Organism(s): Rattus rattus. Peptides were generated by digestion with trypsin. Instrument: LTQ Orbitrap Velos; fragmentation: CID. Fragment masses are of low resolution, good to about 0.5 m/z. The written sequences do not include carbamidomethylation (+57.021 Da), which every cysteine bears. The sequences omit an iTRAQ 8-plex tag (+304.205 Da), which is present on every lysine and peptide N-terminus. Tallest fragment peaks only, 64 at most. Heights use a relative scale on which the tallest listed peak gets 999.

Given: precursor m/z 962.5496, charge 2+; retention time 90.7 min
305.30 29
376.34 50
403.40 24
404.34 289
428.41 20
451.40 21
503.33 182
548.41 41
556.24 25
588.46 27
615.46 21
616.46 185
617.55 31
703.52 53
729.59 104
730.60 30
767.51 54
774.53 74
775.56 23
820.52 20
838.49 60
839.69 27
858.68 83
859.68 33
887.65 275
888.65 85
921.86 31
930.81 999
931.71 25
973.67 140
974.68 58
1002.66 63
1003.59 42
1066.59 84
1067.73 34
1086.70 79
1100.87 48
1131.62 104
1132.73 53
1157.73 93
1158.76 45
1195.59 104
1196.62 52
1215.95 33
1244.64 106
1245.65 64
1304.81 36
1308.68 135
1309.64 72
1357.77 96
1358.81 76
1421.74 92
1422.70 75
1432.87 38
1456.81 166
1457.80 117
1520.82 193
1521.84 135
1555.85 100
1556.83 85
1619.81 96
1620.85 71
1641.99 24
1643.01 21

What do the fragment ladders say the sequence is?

Precursor at m/z 962.5496 and 2+, hence neutral mass 1923.085 Da.

y ions: C-terminus first, starting mass water plus a proton (19.018):
y 767.51: +748.49 = residues left unassigned
y 838.49: +70.98 = A
y 1066.59: +228.10 = a gap that may be D + L/I, or E + V, or M + P, or N + N (this step gives no order)
y 1195.59: +129.00 = E
y 1308.68: +113.09 = L/I
y 1421.74: +113.06 = L/I
y 1520.82: +99.08 = V
Spacing between the final y ion and MH+: 403.27 = V with the terminal +304.21

We read the b series from the N-terminus, starting from a proton (1.007):
b1 404.34: +403.33 = V with the terminal +304.21
b2 503.33: +98.99 = V
b3 616.46: +113.13 = L/I
b4 729.59: +113.13 = L/I
b5 858.68: +129.09 = E
b6 973.67: +114.99 = D
b7 1086.70: +113.03 = L/I
b8 1157.73: +71.03 = A
b9 1304.81: +147.08 = F
b10 1432.87: +128.06 = Q
Interval from the last b ion to the full peptide (MH+ less H2O): 473.21 = residues left unassigned

Combined: VVLLEDLAFQ<gap 473.21>. These steps give only the mass of each gap. Any L could be I.

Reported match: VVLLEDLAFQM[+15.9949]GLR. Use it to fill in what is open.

473.21: M[+15.9949]GLR, 473.242 by calculation
Calculated mass 1923.081 Da; observed 1923.085 Da.

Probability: 0.99
Identified fragments:
767.51,y6+
838.49,y7+
1066.59,y9+
1195.59,y10+
1308.68,y11+
1421.74,y12+
1520.82,y13+
404.34,b1+
503.33,b2+
616.46,b3+
729.59,b4+
858.68,b5+
973.67,b6+
1086.70,b7+
1157.73,b8+
1304.81,b9+
1432.87,b10+
820.52,y7-H2O+
1619.81,b12-NH3+
376.34,a1+
588.46,a3+
617.55,b3+ iso1
730.60,b4+ iso1
859.68,b5+ iso1
974.68,b6+ iso1
1067.73,y9+ iso1
1158.76,b8+ iso1
1196.62,y10+ iso1
1309.64,y11+ iso1
1422.70,y12+ iso1
1521.84,y13+ iso1
1620.85,b12-NH3+ iso1